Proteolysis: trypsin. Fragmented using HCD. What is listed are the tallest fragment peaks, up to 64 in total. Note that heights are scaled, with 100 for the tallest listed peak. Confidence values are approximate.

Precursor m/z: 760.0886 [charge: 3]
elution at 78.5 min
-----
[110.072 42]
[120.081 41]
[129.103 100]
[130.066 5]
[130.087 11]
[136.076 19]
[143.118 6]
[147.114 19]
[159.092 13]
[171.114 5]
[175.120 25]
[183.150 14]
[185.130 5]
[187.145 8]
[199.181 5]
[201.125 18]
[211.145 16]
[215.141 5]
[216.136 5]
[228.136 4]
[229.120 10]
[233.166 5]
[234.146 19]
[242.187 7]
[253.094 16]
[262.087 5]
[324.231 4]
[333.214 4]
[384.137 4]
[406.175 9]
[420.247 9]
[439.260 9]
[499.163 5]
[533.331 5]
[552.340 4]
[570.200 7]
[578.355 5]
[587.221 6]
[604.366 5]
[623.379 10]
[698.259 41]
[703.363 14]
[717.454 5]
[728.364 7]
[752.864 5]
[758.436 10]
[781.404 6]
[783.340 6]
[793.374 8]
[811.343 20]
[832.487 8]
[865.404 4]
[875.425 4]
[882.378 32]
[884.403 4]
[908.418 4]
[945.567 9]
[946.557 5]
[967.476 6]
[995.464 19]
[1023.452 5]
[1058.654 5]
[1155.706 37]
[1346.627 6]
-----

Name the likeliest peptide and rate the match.
HDMDAQIALKPLIDLALSVSK (confidence 0.99)

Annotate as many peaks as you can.
ion	m/z
imm H	110.072
y1-H2O	129.103
y1-NH3	130.087
y1	147.114
PL-CO internal	183.150
IA internal	185.130
LS internal	201.125
PL internal	211.145
y2-H2O	216.136
ID internal	229.120
y2	234.146
LK internal	242.187
b2	253.094
PLI internal	324.231
y3	333.214
b3	384.137
b7^2	406.175
y4	420.247
PLID internal	439.260
b4	499.163
y5	533.331
PLIDL internal	552.340
b5	570.200
y11^2	578.355
y6	604.366
PLIDLA internal	623.379
b6	698.259
y7	717.454
b14^2	781.404
b7	811.343
y8	832.487
b8	882.378
y9	945.567
a9	967.476
b9	995.464
y10	1058.654
y11	1155.706

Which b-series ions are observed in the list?
b2, b3, b4, b5, b6, b7, b8, b9 and b14.

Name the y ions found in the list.
y1, y2, y3, y4, y5, y6, y7, y8, y9, y10 and y11.

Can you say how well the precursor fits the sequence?
From the calculated m/z, 760.0874, an error of +1.6 ppm follows.

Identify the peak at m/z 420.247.
m/z 420.247 represents y4, namely the last 4 residues (SVSK), charge 1+.